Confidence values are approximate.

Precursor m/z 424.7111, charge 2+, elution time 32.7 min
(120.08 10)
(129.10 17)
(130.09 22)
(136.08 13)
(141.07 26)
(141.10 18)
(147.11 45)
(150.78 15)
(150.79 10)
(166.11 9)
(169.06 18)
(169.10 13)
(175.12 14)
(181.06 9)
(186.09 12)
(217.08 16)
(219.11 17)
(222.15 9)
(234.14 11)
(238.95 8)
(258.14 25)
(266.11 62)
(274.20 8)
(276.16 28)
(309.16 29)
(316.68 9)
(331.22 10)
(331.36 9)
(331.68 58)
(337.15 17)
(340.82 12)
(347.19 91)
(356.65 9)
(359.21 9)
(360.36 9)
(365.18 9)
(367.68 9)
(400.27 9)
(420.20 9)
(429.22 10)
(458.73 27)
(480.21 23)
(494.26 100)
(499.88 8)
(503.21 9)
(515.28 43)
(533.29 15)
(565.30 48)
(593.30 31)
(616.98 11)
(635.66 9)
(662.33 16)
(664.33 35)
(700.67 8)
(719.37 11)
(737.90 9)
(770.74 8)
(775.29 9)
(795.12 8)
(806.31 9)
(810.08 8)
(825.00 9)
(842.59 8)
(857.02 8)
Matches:
- EGPAFAEK, near certain
Elemental formula: C38H57N9O13; Theoretical neutral mass: 847.4076 Da; Error: +0.1 ppm; Share of listed intensity explained: 49%; Backbone bonds with an ion: 7 of 7; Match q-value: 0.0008; From protein: CBS domain-containing protein (CHLRE_02g112600v5, A0A2K3E328); Organism: Chlamydomonas reinhardtii; Neutral mass: 847.408 Da
Peaks accounted for: {"immonium F": 120.08, "y1-H2O+": 129.10, "y1-NH3+": 130.09, "int(PA-CO)": 141.10, "y1+": 147.11, "b2-H2O+": 169.06, "int(PA)": 169.10, "int(AF)": 219.11, "y2-H2O+": 258.14, "b3-H2O+": 266.11, "y2+": 276.16, "y6++": 331.68, "b4-H2O+": 337.15, "y3+": 347.19, "y4+": 494.26, "y5+": 565.30, "y7+": 719.37}

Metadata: Organism(s): Chlamydomonas reinhardtii. Protein digestion was performed with trypsin. Run on Orbitrap Fusion.